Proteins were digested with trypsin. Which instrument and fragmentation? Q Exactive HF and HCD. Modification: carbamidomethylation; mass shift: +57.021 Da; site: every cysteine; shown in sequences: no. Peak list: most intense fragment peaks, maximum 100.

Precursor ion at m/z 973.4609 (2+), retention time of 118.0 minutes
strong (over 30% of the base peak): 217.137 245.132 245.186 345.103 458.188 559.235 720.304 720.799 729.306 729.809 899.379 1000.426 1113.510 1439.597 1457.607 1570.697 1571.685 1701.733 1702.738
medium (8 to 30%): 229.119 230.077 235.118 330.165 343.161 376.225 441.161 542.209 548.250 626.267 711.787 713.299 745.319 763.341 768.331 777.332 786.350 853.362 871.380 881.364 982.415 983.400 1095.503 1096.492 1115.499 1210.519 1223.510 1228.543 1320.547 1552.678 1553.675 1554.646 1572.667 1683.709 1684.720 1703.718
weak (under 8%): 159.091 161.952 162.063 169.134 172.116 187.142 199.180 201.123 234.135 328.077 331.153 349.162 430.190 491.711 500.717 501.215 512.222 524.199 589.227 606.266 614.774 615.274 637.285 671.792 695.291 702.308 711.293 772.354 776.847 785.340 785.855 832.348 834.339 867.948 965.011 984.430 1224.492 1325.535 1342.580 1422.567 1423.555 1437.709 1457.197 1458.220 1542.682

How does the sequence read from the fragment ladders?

The precursor has m/z 973.4609 and charge 2+, which gives a neutral mass of 1944.907 Da.

b ions in order from the N-terminus, measured from a proton (1.007):
b2 235.118: +234.111 = a mass that would fit A + Y, or F + S, or H + P
b3 349.162: +114.044 = N
b4 512.222: +163.060 = Y
b5 626.267: +114.045 = N
b6 713.299: +87.032 = S
b7 899.379: +186.080 = W
b8 1000.426: +101.047 = T
b9 1113.510: +113.084 = L/I
b10 1228.543: +115.033 = D
b11 1342.580: +114.037 = N
b12 1457.607: +115.027 = D
b13 1570.697: +113.090 = L/I
b14 1701.733: +131.036 = M
From the final b ion to the full peptide (MH+, water subtracted): 226.17 = perhaps L/I + L/I

Partial sequence: [gap 234.111]NYNSWTLDNDLM[gap 226.17]. Leu and Ile weigh the same, so both are written L.

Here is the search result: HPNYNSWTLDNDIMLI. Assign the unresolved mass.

Gap 234.111 -> HP (234.112)
Gap 226.17 -> LI (226.168)
Calculated mass 1944.904 Da; observed 1944.907 Da.

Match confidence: 0.99
Identified fragments: y2 at 245.186; y3 at 376.225; b2 at 235.118; b3 at 349.162; b4 at 512.222; b5 at 626.267; b6 at 713.299; b7 at 899.379; b8 at 1000.426; b8^2+ at 500.717; b9 at 1113.510; b10 at 1228.543; b10^2+ at 614.774; b11 at 1342.580; b11^2+ at 671.792; b12 at 1457.607; b12^2+ at 729.306; b13 at 1570.697; b13^2+ at 785.855; b14 at 1701.733; b3-H2O at 331.153; b6-H2O at 695.291; b7-H2O at 881.364; b8-H2O at 982.415; b8-NH3 at 983.400; b8-H2O^2+ at 491.711; b9-H2O at 1095.503; b9-NH3 at 1096.492; b9-H2O^2+ at 548.250; b10-H2O at 1210.519; b12-H2O at 1439.597; b12-H2O^2+ at 720.304; b12-NH3^2+ at 720.799; b13-H2O at 1552.678; b13-NH3 at 1553.675; b13-H2O^2+ at 776.847; b13-NH3^2+ at 777.332; b14-H2O at 1683.709; a7 at 871.380; LD-CO internal at 201.123; IM-CO internal at 217.137; LD internal at 229.119; DN internal at 230.077; IM internal at 245.132; TLD internal at 330.165; LDN internal at 343.161; DND internal at 345.103; LDND internal at 458.188; immonium W at 159.091; b10^2+ 13C at 615.274; b12^2+ 13C at 729.809; b14-H2O 13C at 1684.720; b14 13C at 1702.738